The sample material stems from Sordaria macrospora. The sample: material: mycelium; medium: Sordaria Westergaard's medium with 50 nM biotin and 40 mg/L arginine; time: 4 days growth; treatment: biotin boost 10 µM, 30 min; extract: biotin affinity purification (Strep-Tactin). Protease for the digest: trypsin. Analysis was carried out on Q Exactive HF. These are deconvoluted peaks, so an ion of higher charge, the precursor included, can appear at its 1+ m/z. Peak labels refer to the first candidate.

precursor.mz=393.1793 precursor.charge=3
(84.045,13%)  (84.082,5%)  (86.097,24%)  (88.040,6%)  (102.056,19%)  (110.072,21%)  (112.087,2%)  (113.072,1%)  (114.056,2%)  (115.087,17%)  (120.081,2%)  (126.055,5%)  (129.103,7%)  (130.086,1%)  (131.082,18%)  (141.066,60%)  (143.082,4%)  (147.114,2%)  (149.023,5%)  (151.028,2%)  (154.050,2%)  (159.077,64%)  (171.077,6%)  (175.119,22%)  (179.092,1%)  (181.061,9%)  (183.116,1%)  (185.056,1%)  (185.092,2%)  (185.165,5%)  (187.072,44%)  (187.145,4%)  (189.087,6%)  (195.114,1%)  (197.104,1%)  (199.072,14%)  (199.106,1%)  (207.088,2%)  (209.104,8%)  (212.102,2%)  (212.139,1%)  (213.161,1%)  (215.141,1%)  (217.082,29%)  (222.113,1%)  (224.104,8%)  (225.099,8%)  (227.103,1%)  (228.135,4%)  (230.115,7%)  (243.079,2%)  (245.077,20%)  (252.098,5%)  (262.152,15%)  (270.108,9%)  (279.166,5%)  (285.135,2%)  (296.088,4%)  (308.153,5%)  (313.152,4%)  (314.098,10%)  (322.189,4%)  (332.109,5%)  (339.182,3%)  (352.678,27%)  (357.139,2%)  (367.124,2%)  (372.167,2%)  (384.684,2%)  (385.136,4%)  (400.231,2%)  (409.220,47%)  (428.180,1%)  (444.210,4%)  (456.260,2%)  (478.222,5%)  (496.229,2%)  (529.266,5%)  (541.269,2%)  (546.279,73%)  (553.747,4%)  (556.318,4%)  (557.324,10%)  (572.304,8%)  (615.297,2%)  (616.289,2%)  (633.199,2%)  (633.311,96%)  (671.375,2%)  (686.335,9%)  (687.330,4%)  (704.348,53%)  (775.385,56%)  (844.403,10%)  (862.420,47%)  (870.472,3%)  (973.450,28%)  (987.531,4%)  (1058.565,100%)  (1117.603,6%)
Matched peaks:
y1: 175.119
y2: 262.152
y3: 409.220
y4: 546.279
y5: 633.311
y6: 704.348
y6++: 352.678
y7: 775.385
y8: 862.420
y9++: 496.229
y10++: 553.747
b2: 187.072
y5-H2O: 615.297
y5-NH3: 616.289
y5-H2O++: 308.153
y6-H2O: 686.335
y8-H2O: 844.403
y9-H2O: 973.450
b4-H2O: 385.136
a2: 159.077
internal AA-CO: 115.087
internal AA: 143.082
internal ES-CO: 189.087
internal SH-CO: 197.104
internal ES-H2O: 199.072
internal SH-H2O: 207.088
internal SAA-H2O: 212.102
internal ES: 217.082
internal SH: 225.099
internal SAA: 230.115
internal DE: 245.077
internal HF: 285.135
internal DES-H2O: 314.098
internal DES: 332.109
internal SHF: 372.167
E-H2O immonium: 84.045
D immonium: 88.040
E immonium: 102.056
H immonium: 110.072
R-NH3 immonium: 112.087
F immonium: 120.081
ID: ADESAASHFSR - 0.99
Formula: C48H72N16O19
Error: +0.1 ppm
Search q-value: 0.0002
Taxon: Sordaria macrospora
Measured neutral mass: 1176.516 Da
Order not fixed by the main ion series: none